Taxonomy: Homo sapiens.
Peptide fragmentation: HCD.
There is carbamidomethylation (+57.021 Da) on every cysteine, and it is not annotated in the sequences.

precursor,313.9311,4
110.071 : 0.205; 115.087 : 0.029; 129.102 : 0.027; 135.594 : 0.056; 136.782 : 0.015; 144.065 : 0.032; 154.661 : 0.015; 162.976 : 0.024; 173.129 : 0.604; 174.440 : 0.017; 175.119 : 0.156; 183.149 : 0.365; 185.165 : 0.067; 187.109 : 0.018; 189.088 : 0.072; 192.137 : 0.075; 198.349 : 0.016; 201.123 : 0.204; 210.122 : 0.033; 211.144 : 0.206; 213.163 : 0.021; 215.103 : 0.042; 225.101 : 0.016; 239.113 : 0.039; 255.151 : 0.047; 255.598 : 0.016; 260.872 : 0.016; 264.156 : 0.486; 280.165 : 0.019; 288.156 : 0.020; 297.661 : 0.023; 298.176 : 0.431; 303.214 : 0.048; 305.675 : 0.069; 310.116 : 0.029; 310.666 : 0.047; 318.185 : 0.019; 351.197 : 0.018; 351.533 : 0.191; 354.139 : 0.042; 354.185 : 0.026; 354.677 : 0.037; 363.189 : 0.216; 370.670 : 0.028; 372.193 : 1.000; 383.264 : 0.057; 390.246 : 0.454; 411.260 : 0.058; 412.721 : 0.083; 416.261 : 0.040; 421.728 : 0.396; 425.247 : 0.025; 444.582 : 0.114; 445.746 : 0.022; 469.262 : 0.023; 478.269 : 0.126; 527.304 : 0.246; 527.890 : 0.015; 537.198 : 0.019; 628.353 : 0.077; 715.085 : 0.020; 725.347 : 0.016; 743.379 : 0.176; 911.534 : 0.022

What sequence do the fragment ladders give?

Precursor m/z = 313.9311, charge = 4+, neutral mass = 1251.695 Da.

y series, C-terminal residue first, counted from water plus a proton (19.018):
y1 175.119: +156.101 = R
y2 303.214: +128.095 = K
y3 390.246: +87.032 = S
y4 527.304: +137.058 = H
y5 628.353: +101.049 = T
y6 743.379: +115.026 = D
Delta (MH+ - last y): 509.32 = a gap that this step does not resolve

b series, read from the N-terminus, beginning at a proton (1.007):
b2 201.123: +200.116 = tentatively L/I + S, or T + V, order unknown
b3 298.176: +97.053 = P
b4 411.260: +113.084 = L/I

From b 411.260, y 743.379 and the neutral mass: 99.07 = V

Reading, N- to C-terminus: [gap 200.116]PLVDTHSKR (unresolved stretches are given as masses). Any L could be I.

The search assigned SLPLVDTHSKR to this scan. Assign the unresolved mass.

- SL: calculated 200.116, observed 200.116
Whole peptide: calculated 1251.694 Da, measured 1251.695.

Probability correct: 99%
Annotation:
m/z 110.071: Imm-H
m/z 173.129: a2
m/z 175.119: y1
m/z 183.149: int LP-CO
m/z 187.109: int VD-CO
m/z 201.123: b2
m/z 210.122: y5 3+
m/z 211.144: int LP
m/z 215.103: int VD
m/z 239.113: int TH
m/z 255.151: y4-H2O 2+
m/z 264.156: y4 2+
m/z 280.165: b3-H2O
m/z 298.176: b3
m/z 303.214: y2
m/z 305.675: y5-H2O 2+
m/z 351.533: y9 3+
m/z 354.139: int DTH
m/z 363.189: y6-H2O 2+
m/z 372.193: y6 2+
m/z 383.264: a4
m/z 390.246: y3
m/z 411.260: b4
m/z 412.721: y7-H2O 2+
m/z 421.728: y7 2+
m/z 469.262: y8-H2O 2+
m/z 478.269: y8 2+
m/z 527.304: y4
m/z 628.353: y5
m/z 743.379: y6